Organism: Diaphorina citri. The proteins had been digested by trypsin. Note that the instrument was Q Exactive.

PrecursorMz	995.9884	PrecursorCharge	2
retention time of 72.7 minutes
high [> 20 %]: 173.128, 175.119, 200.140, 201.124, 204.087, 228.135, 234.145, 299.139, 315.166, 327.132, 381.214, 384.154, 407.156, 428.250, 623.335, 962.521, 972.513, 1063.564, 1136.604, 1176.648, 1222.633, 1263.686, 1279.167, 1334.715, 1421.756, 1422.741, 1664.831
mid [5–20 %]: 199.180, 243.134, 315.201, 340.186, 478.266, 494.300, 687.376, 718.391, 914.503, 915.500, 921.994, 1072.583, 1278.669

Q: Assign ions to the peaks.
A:
234.145 y2 +SK
381.214 y3 +F
494.300 y4 +L
623.335 y5 +E
962.521 y8 +PLE
1063.564 y9 +T
1176.648 y10 +I
1263.686 y11 +S
1334.715 y12 +A
1421.756 y13 +S
1664.831 y16 +GGE
327.132 b2 +YY
384.154 b3 +G
299.139 a2
173.128 internal-SI-CO
201.124 internal-SI
243.134 internal-LE
340.186 internal-PLE
407.156 internal-YGGE

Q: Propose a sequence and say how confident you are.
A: YYGGESASITPLEELFSK (confident)

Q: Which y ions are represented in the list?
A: y2, y3, y4, y5, y8, y9, y10, y11, y12, y13 and y16.

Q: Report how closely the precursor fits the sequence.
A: The calculated m/z comes out at 995.9858, for an error of +2.6 ppm.